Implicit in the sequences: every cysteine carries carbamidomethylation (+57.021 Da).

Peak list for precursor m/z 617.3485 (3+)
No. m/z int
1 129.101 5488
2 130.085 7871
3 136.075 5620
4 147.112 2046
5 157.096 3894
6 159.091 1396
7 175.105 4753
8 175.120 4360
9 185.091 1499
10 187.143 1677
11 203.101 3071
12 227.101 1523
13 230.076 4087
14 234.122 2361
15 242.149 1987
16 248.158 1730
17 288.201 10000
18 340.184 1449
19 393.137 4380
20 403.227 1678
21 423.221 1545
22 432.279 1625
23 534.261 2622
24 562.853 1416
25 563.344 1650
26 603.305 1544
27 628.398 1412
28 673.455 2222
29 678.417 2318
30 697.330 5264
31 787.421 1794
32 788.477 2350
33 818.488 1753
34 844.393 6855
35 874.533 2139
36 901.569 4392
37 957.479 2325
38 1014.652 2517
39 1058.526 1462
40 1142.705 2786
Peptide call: TTDNYIQIIDKILATK
Probability correct: 99%
Close rivals: n/a
Modified residues: none; Chemical formula: C83H140N20O27; Theoretical neutral mass: 1849.0197 Da; Matched intensity: 47%; Backbone bonds with an ion: 10 of 15; Protein: Ribosome-recycling factor (frr, Q2RJP0); Order taken from the database: D3-Y5, K11-I12, L13-A14
Assigned peaks:
y1-17: 130.085
Y immonium: 136.075
y1-18: 129.101
a2: 175.105
y8: 901.569
DNY internal: 393.137
b2: 203.101
y10: 1142.705
y9: 1014.652
y7: 788.477
y6: 673.455
y1: 147.112
y2: 248.158
y10-17^2+: 563.344
y4: 432.279
b2-18: 185.091
y10-18^2+: 562.853
y11^2+: 628.398

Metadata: In terms of species, the sample is from Moorella thermoacetica ATCC 39073. Sample conditions: strain: ATCC 39073; material: spores; treatment: sporulation at 55 °C; medium: meat liver agar; extract: total spore protein extract. Proteolysis was carried out with trypsin. The instrument in this experiment was Exactive Plus; ions were fragmented by HCD.